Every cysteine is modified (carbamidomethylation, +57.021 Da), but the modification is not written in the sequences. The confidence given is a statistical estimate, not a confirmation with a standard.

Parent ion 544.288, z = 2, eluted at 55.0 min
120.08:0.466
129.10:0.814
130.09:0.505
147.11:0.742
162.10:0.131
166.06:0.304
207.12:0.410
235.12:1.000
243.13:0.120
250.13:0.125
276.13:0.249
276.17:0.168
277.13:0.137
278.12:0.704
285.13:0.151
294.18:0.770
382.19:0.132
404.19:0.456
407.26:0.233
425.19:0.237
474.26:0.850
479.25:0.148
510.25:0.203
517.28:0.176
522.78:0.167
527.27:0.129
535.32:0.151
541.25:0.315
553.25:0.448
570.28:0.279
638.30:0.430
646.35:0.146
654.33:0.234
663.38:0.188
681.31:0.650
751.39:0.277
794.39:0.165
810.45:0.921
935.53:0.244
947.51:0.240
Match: (carb)-PHFQQLFK
Est. probability: 99%
Could also be: -
Bonds covered: 7 of 7
Organism: Homo sapiens
Neutral mass: 1086.561 Da
Fragment matches:
120.08:0.466 = imm. F
129.10:0.814 = y1-H2O
130.09:0.505 = y1-NH3
147.11:0.742 = y1
162.10:0.131 = ?
166.06:0.304 = ?
207.12:0.410 = ?
235.12:1.000 = ?
243.13:0.120 = ?
250.13:0.125 = a2
276.13:0.249 = int(FQ)
276.17:0.168 = y2-H2O
277.13:0.137 = b4^2
278.12:0.704 = b2
285.13:0.151 = int(HF)
294.18:0.770 = y2
382.19:0.132 = ?
404.19:0.456 = int(FQQ)
407.26:0.233 = y3
425.19:0.237 = b3
474.26:0.850 = y7^2
479.25:0.148 = ?
510.25:0.203 = ?
517.28:0.176 = int(FQQL)
522.78:0.167 = ?
527.27:0.129 = ?
535.32:0.151 = y4
541.25:0.315 = int(HFQQ)
553.25:0.448 = b4
570.28:0.279 = ?
638.30:0.430 = ?
646.35:0.146 = y5-NH3
654.33:0.234 = ?
663.38:0.188 = y5
681.31:0.650 = b5
751.39:0.277 = ?
794.39:0.165 = b6
810.45:0.921 = y6
935.53:0.244 = ?
947.51:0.240 = y7

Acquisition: The specimen is from Homo sapiens. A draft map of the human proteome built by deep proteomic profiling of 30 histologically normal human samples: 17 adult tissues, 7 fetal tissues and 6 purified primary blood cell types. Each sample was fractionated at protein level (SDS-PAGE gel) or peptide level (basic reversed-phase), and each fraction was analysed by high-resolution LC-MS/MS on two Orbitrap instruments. The peptides result from digestion with trypsin. Spectra were acquired by HCD fragmentation.